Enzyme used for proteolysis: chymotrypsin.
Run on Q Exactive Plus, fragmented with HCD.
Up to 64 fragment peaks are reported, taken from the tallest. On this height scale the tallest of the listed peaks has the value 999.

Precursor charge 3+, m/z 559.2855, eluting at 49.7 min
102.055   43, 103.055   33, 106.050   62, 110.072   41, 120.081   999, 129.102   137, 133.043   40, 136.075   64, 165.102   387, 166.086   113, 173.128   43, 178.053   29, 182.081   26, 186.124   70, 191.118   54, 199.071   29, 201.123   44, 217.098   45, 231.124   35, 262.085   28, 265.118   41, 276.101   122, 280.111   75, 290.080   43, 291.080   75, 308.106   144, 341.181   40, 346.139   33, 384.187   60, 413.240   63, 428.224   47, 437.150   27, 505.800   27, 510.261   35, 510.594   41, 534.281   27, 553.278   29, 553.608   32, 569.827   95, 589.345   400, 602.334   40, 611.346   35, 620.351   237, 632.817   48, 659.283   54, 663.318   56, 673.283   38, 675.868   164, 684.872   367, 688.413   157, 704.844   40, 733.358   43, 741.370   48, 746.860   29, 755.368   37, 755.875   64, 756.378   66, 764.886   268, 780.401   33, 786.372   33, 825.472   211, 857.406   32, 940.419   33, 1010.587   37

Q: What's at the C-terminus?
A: Phenylalanine (F)

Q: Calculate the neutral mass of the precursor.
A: Multiplying (m/z − 1.00728) by 3 gives a neutral mass of 1674.835 Da.

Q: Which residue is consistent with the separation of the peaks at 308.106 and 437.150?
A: A difference of 129.044 is observed; it matches glutamate (E), residue mass 129.043.

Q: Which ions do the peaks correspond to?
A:
m/z 102.06: E immonium
m/z 110.07: H immonium
m/z 120.08: F immonium
m/z 133.04: C(cam) immonium
m/z 166.09: y1
m/z 186.12: int GK
m/z 262.09: int C[+57.0215]E-CO
m/z 280.11: a2
m/z 290.08: int C[+57.0215]E
m/z 308.11: b2
m/z 413.24: y7 2+
m/z 437.15: b3
m/z 505.80: y9 2+
m/z 510.26: y14 3+
m/z 510.59: y14 3+ 13C
m/z 553.28: p-H2O 3+
m/z 553.61: p-NH3 3+
m/z 569.83: y11 2+
m/z 589.35: y5
m/z 611.35: y12-H2O 2+
m/z 620.35: y12 2+
m/z 675.87: y13-H2O 2+
m/z 684.87: y13 2+
m/z 688.41: y6
m/z 755.88: b14 2+
m/z 756.38: y14-NH3 2+
m/z 764.89: y14 2+
m/z 825.47: y7
m/z 1010.59: y9

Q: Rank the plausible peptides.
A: FC[+57.0215]ETGAGKHVPRAVF (0.99)